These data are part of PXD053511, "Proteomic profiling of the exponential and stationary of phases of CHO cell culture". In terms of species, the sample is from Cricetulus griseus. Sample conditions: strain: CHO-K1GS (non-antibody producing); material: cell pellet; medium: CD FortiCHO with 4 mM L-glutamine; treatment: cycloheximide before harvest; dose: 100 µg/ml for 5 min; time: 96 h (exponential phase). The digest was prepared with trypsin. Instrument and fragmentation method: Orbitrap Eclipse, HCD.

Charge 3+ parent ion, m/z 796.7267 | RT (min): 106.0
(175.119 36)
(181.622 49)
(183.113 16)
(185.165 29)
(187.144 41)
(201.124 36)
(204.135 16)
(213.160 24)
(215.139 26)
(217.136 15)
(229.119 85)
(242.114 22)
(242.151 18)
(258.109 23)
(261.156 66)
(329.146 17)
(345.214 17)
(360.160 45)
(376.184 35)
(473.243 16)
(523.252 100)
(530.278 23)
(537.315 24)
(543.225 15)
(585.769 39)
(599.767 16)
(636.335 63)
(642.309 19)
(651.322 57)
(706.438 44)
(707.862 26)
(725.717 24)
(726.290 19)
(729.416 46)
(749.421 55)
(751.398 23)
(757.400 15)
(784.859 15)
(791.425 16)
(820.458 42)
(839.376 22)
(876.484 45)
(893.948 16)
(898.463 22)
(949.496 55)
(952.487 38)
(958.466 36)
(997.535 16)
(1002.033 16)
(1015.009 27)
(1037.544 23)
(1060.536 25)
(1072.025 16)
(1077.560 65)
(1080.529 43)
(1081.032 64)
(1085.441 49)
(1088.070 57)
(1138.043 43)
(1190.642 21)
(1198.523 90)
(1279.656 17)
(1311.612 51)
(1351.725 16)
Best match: IDMLECDHQLIQEALIFDNK
Estimated confidence: very strong, 99%
Close rivals: none in contention
Precursor error: +3.4 ppm
Explained intensity: 58%
Backbone bonds with an ion: 15 of 19
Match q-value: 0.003
Residues whose order the peaks leave open: C6-Q9, N19-K20
Explained peaks:
(175.119 36) <?>
(181.622 49) <?>
(183.113 16) <?>
(185.165 29) <?>
(187.144 41) <?>
(201.124 36) <a_2>
(204.135 16) <?>
(213.160 24) <?>
(215.139 26) <?>
(217.136 15) <?>
(229.119 85) <b_2>
(242.114 22) <?>
(242.151 18) <internal QL>
(258.109 23) <internal QE>
(261.156 66) <y_2>
(329.146 17) <internal QEA>
(345.214 17) <?>
(360.160 45) <b_3>
(376.184 35) <y_3>
(473.243 16) <b_4>
(523.252 100) <y_4>
(530.278 23) <y_9-H2O++>
(537.315 24) <?>
(543.225 15) <b_9++>
(585.769 39) <?>
(599.767 16) <b_10++>
(636.335 63) <y_5>
(642.309 19) <?>
(651.322 57) <?>
(706.438 44) <?>
(707.862 26) <?>
(725.717 24) <?>
(726.290 19) <?>
(729.416 46) <?>
(749.421 55) <y_6>
(751.398 23) <?>
(757.400 15) <?>
(784.859 15) <b_13++>
(791.425 16) <?>
(820.458 42) <y_7>
(839.376 22) <?>
(876.484 45) <?>
(893.948 16) <y_15++>
(898.463 22) <?>
(949.496 55) <y_8>
(952.487 38) <?>
(958.466 36) <y_16++>
(997.535 16) <?>
(1002.033 16) <?>
(1015.009 27) <y_17++>
(1037.544 23) <?>
(1060.536 25) <y_9-NH3>
(1072.025 16) <y_18-NH3++>
(1077.560 65) <y_9>
(1080.529 43) <y_18++>
(1081.032 64) <y_18++ isotope>
(1085.441 49) <b_9>
(1088.070 57) <?>
(1138.043 43) <y_19++>
(1190.642 21) <y_10>
(1198.523 90) <b_10>
(1279.656 17) <?>
(1311.612 51) <b_11>
(1351.725 16) <?>